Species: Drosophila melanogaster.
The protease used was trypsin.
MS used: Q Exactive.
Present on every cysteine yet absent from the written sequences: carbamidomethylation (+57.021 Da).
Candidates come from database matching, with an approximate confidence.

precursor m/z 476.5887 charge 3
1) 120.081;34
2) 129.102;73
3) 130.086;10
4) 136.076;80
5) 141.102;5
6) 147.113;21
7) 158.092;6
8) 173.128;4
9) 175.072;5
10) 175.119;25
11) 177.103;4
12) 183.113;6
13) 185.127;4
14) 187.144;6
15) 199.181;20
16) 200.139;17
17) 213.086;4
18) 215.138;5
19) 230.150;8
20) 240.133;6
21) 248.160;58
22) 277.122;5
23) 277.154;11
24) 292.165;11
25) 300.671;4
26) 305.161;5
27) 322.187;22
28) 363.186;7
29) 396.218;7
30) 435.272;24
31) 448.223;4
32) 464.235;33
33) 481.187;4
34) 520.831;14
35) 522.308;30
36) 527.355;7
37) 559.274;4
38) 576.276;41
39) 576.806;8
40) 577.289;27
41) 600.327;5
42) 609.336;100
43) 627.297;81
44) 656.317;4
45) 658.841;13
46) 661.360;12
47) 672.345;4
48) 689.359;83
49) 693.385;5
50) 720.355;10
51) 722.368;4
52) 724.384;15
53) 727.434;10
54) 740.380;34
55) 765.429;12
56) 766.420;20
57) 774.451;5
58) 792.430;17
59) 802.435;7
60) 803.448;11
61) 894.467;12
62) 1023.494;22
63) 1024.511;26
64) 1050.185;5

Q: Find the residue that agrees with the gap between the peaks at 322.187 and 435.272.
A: Gap of 113.085 observed, consistent with residue mass 113.084 for leucine or isoleucine (L/I).

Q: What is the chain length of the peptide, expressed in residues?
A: Its length is 12 residues.

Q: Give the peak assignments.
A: y1 +R 175.119, y2 +F 322.187, y3 +L 435.272, y4 +S 522.308, y5 +S 609.336, y7 +GV 765.429, y8 +E 894.467, b2 +IY 277.154, b6 720.355, y1-NH3 158.092, y2-NH3 305.161, immonium F 120.081, immonium Y 136.076

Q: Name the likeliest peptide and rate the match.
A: IYKEEGVSSLFR
Assignment confidence: near certain